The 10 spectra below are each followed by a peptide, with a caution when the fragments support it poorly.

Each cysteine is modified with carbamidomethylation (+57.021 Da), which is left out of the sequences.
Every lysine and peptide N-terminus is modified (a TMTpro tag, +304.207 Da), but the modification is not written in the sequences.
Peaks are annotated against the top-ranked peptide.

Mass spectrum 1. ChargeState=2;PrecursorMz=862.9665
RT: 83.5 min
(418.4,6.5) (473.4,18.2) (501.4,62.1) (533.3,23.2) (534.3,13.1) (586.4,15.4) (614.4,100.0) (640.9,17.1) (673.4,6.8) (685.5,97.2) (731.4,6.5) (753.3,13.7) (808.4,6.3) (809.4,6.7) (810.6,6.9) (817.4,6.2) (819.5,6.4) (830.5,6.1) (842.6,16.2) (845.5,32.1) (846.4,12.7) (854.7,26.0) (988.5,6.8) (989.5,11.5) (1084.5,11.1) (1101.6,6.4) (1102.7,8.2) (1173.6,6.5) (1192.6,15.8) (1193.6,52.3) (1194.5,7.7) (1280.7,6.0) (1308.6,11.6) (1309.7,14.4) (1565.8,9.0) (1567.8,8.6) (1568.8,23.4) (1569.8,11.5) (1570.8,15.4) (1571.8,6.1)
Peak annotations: 418.4: b1+, 533.3: b2+, 808.4: y7+, 988.5: b7+, 989.5: y9-H2O+, 1084.5: b8-NH3+, 1101.6: b8+, 1192.6: y11+
Sequences that fit: {"LN[Deamidated]GQQAALASQYR": 0.85}
Modified residues: deamidation on N2; From protein: Protein PRRC2C (PRRC2C, Q9Y520); Measured neutral mass: 1723.918 Da

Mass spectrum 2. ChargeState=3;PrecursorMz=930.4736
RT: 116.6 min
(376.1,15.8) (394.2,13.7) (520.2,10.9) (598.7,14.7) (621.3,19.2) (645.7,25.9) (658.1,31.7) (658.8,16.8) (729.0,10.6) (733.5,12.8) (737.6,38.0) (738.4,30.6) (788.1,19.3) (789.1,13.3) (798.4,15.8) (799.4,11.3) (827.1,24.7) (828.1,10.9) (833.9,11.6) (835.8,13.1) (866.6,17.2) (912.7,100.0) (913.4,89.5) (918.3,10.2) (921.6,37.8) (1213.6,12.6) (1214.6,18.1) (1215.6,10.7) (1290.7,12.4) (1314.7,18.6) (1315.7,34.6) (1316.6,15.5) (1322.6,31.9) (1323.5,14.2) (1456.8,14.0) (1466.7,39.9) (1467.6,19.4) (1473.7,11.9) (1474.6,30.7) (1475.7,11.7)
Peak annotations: 621.3: y6+, 645.7: y12++, 658.1: b9++, 737.6: y14++, 788.1: y15++, 798.4: b4+ or b12++, 827.1: b13++, 1213.6: b8+, 1314.7: b9+, 1473.7: y14+
Sequences that fit: {"FFAQSQSLTPSPGWQSLGSSQSR at M+2": 0.60}
Measured neutral mass: 2788.399 Da (M+2 peak)

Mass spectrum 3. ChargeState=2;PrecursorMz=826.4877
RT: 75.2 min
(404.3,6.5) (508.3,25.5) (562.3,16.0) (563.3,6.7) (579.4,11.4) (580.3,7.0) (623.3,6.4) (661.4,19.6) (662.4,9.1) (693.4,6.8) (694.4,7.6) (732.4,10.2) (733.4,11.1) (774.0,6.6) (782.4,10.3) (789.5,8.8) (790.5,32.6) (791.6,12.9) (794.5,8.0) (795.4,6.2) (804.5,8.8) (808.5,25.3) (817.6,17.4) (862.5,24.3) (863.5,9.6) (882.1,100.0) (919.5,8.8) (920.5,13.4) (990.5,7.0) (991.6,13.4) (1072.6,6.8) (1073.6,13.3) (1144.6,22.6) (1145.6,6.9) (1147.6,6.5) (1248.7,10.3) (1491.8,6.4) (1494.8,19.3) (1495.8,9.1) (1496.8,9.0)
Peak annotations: 404.3: b1+, 562.3: b3+, 563.3: b3+ iso1, 579.4: y2+, 661.4: b4+, 662.4: b4+ iso1, 694.4: y3+, 732.4: b5+, 789.5: b6+, 862.5: y5+, 863.5: y5+ iso1, 919.5: y6+, 990.5: y7+
Sequences that fit: {"VSAVAGPADQK at M+1": 0.99}
Modified residues: only the fixed ones; From protein: Centrosome-associated protein ALMS1 (ALMS1, Q8TCU4); Measured neutral mass: 1650.961 Da (M+1 peak)

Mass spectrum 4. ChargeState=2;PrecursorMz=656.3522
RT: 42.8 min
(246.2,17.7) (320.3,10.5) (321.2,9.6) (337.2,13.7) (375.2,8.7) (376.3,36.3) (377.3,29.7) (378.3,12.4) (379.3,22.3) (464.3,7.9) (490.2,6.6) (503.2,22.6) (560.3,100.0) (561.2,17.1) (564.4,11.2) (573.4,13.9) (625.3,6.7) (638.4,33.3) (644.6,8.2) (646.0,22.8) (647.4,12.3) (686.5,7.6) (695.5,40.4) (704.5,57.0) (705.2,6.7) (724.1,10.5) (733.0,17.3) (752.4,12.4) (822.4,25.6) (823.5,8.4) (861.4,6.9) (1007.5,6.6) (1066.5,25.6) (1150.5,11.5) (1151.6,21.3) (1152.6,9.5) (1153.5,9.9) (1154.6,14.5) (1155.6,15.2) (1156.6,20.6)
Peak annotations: 246.2: y2+, 375.2: y3+, 490.2: b2+, 503.2: y5+, 560.3: y6+, 561.2: y6+ iso1, 625.3: a3+, 647.4: precursor-H2O++, 752.4: b4+, 822.4: y8+, 823.5: y8+ iso1, 1066.5: b8+
Sequences that fit: {"GQYVGGAEAR": 0.99}
Modified residues: only the fixed ones; From protein: Streptavidin (P22629); Measured neutral mass: 1310.690 Da

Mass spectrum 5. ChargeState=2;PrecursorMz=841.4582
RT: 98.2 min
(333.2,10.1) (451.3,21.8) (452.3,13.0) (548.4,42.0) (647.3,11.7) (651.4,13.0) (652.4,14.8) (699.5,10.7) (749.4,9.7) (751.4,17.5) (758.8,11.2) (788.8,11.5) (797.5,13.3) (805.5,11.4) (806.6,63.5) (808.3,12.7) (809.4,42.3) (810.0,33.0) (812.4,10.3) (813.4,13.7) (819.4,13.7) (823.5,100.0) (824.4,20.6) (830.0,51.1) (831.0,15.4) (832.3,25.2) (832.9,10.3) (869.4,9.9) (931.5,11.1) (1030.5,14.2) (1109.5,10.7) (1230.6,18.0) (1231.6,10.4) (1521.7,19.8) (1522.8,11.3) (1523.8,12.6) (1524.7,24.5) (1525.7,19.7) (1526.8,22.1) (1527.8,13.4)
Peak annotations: 452.3: b1+, 652.4: b3+, 751.4: b4+, 812.4: y7-H2O+, 813.4: y7-NH3+, 832.3: precursor-H2O++, 931.5: y8+, 1030.5: y9+, 1109.5: b7+, 1230.6: y11+, 1231.6: y11+ iso1
Sequences that fit: {"FAEVTQEVEVAR": 0.80}
Measured neutral mass: 1680.902 Da

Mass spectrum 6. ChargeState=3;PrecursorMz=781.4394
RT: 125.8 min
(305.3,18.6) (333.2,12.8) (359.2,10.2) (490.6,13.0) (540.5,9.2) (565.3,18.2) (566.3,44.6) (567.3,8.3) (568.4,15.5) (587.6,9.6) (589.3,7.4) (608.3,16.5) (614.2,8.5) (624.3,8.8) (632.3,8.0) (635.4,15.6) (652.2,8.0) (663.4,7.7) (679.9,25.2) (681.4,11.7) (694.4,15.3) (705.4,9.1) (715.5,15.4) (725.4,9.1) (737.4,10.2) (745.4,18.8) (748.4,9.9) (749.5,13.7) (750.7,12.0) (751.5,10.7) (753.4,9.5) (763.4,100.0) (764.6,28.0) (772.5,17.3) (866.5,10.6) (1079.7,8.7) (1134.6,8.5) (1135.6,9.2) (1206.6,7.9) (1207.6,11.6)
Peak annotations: 565.3: y2+, 632.3: y8++, 652.2: b9++, 681.4: y9++, 694.4: y3+, 725.4: a4+, 753.4: b4+, 866.5: b5+, 1134.6: y7+, 1206.6: b8+
Sequences that fit: {"DFADILVQPTLEENK at M+2": 0.90}
Modified residues: only the fixed ones; From protein: Midasin (MDN1, Q9NU22); Measured neutral mass: 2341.296 Da (M+2 peak)

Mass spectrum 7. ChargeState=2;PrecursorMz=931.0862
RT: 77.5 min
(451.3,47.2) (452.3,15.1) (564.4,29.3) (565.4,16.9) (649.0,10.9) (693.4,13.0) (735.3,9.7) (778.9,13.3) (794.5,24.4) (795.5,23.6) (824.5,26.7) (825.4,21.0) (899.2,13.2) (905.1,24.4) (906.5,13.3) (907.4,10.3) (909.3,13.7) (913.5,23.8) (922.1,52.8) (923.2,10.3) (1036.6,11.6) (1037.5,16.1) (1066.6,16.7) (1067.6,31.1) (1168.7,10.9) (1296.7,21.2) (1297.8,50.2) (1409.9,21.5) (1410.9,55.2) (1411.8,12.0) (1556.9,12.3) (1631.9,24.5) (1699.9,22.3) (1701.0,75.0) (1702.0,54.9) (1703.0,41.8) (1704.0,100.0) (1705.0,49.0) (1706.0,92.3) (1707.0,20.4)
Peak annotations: 451.3: y1+, 452.3: y1+ iso1, 564.4: y2+, 649.0: b6++, 693.4: y3+, 794.5: y4+, 824.5: b2+, 906.5: y5-NH3+, 1036.6: y6+, 1066.6: b4+, 1296.7: b6+, 1409.9: b7+
Sequences that fit: {"SKIETEIK at M+1": 0.99}
Modified residues: only the fixed ones; From protein: Calcyclin-binding protein (CACYBP, Q9HB71); Measured neutral mass: 1860.158 Da (M+1 peak)

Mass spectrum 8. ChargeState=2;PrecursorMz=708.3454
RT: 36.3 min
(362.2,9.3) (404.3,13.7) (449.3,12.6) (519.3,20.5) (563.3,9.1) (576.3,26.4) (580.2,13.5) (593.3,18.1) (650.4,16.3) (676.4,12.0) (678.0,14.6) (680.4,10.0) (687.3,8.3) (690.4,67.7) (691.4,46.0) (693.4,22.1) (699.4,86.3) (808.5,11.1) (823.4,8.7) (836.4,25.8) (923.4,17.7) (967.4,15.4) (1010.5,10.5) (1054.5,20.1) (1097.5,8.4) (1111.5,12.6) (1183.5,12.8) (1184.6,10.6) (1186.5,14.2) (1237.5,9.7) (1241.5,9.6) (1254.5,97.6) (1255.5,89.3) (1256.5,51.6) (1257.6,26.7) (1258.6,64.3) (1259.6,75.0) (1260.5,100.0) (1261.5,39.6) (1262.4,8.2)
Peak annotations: 362.2: b1+, 449.3: b2+, 563.3: y6-NH3+, 576.3: b4-NH3+, 580.2: y6+, 593.3: b4+, 650.4: b5+, 699.4: precursor-H2O++, 823.4: y8+, 836.4: b6+, 923.4: b7+, 967.4: y10+, 1010.5: b8+, 1054.5: y11+, 1097.5: b9+, 1184.6: b10+, 1241.5: b11+
Sequences that fit: {"GSGSGWSSSSGR": 0.99}
Modified residues: only the fixed ones; From protein: Hornerin (HRNR, Q86YZ3); Measured neutral mass: 1414.676 Da

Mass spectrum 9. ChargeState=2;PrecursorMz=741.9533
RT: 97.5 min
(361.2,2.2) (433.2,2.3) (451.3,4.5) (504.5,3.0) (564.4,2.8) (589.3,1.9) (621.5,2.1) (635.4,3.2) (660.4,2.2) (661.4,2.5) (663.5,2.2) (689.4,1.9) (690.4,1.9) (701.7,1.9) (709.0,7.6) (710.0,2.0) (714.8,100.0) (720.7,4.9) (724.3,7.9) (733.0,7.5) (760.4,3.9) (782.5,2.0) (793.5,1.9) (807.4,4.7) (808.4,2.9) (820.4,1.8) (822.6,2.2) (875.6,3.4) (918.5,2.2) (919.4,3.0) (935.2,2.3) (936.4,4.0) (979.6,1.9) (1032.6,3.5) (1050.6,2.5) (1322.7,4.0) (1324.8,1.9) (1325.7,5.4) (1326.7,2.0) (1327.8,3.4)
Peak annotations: 433.2: b1+, 451.3: y1+, 564.4: y2+, 663.5: y3+, 918.5: b5+, 1032.6: y6-NH3+
Sequences that fit: {"QAWEVIK at M+1": 0.80}
Measured neutral mass: 1481.892 Da (M+1 peak)

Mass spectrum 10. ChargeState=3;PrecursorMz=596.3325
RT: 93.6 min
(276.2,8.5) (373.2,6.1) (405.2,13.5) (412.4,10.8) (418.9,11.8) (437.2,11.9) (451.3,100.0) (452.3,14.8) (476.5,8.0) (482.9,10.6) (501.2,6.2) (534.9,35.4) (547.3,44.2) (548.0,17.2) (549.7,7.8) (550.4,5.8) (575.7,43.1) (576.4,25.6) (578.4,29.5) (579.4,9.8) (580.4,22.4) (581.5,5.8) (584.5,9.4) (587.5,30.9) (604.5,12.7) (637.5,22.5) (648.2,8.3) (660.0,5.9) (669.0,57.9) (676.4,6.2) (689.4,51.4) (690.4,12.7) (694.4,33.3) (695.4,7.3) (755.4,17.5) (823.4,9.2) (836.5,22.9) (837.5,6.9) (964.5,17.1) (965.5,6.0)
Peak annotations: 412.4: y5++, 418.9: b5++, 451.3: y1+, 452.3: y1+ iso1, 476.5: y6++, 482.9: b6++, 547.3: b7++, 549.7: y7++, 575.7: b8++, 580.4: y2+, 581.5: y2+ iso1, 604.5: b9++, 637.5: y3+, 660.0: b10-H2O++, 669.0: b10++, 676.4: y4-H2O+, 689.4: b4+, 690.4: b4+ iso1, 694.4: y4+, 695.4: y4+ iso1, 823.4: y5+, 836.5: b5+, 837.5: b5+ iso1, 964.5: b6+, 965.5: b6+ iso1
Sequences that fit: {"N[Deamidated]GVIFQEGGEK": 0.95}
Modified residues: deamidation on N1; From protein: THO complex subunit 2 (THOC2, Q8NI27); Measured neutral mass: 1785.976 Da

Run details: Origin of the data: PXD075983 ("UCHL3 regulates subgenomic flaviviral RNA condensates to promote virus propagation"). The specimen is from Homo sapiens. Sample details: strain: HEK293; material: streptavidin pulldown of cell lysate; extract: biotinylated proteins (BASU proximity labelling, streptavidin enrichment); mixed conditions: ZIKV sfRNA-BoxB or control RNA motif, Zika virus or mock infection. enzyme=trypsin. MS/MS on Q Exactive HF, fragmentation by CID. Low-resolution MS/MS; allow 0.5 m/z on fragment masses.